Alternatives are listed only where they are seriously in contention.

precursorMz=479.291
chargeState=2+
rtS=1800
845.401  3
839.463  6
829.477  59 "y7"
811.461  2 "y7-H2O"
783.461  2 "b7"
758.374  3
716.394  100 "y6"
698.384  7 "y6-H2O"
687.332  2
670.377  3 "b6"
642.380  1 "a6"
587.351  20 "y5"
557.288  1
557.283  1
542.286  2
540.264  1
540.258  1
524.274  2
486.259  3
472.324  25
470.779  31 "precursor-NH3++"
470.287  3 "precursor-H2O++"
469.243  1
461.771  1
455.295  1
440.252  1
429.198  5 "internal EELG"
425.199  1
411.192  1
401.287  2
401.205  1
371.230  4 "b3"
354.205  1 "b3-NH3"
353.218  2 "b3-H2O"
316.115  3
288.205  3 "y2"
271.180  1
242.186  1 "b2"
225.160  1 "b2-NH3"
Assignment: KLEELGIR
ID confidence: 80%
Other contenders: KLEEGLIR [15%]
Observed mass: 956.567 Da

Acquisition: The sample was sourced from Phocaeicola dorei CL02T00C15. The sample: strain: CL02T00C15; medium: SAB+ broth. Protease for the digest: trypsin. These spectra were measured on timsTOF Pro.